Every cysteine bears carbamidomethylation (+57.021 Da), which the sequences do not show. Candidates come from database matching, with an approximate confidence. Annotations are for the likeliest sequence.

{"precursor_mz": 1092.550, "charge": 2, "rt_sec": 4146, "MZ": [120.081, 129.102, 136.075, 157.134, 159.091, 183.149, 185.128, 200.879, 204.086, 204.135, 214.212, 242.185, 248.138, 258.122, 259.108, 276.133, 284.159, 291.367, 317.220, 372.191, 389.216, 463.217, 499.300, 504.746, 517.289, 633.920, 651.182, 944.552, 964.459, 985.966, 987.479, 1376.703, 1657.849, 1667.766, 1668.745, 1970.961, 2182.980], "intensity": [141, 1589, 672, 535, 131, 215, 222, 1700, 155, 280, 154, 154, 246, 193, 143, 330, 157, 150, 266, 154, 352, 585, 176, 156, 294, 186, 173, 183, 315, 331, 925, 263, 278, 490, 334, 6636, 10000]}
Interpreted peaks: 204.135 = y(2) +GK; 317.220 = y(3) +L; 517.289 = y(5) +AE; 1667.766 = y(15); 276.133 = b(2) +QF; 389.216 = b(3) +L; 129.102 = y(1)-H2O; 258.122 = b(2)-H2O; 259.108 = b(2)-NH3; 372.191 = b(3)-NH3; 499.300 = b(4)-H2O; 248.138 = a(2); 120.081 = F immonium; 136.075 = Y immonium
Candidates, best first:
#1 QFLKPDFGYNTENIAELGK (confidence 0.90)
Chemical formula: C100H150N24O31; Monoisotopic mass: 2183.0899 Da; Explained intensity: 18%; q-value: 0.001; Protein: Apolipophorins (LOC408961, A0A7M7SQ18); Observed mass: 2183.085 Da

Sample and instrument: Taxon: Apis mellifera. Peptides were produced with trypsin as the protease. Data acquired on Q Exactive.